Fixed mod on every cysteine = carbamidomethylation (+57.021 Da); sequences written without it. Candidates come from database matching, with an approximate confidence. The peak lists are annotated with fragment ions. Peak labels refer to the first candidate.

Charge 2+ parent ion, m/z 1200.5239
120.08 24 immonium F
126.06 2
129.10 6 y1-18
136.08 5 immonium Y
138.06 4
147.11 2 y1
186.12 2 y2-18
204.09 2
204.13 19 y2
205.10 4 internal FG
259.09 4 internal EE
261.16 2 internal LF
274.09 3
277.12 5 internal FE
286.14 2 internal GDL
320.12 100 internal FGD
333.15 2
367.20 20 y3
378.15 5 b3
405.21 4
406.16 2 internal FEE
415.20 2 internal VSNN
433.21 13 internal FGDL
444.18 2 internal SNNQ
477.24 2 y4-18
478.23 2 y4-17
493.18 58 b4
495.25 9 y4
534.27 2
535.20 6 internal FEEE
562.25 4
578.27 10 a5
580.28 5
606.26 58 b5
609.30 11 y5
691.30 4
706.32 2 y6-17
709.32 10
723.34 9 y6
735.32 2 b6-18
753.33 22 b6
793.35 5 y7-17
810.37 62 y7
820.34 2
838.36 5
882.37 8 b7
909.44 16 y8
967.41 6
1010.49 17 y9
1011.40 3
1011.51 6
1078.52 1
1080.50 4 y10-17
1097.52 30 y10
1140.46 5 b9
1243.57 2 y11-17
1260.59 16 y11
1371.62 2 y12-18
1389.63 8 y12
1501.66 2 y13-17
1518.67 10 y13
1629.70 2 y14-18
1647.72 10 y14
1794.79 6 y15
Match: (+42.01)-MFGDLFEEEYSTVSNNQYGK (very strong)
Mods: acetylation on the N-terminus
Molecular formula: C106H150N24O38S
Theoretical neutral mass: 2399.0264 Da
Precursor mass error: +2.9 ppm
Explained intensity: 91%
Backbone bonds with an ion: 17 of 19
Source protein: Ubiquitin carboxyl-terminal hydrolase 40 (USP40, Q9NVE5)
Observed mass: 2399.033 Da

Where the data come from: The sample originates from Homo sapiens. Sample details: material: bladder tissue; method: LC-MS/MS, Q Exactive HF. Proteins were proteolysed with trypsin. Fragmentation technique: HCD.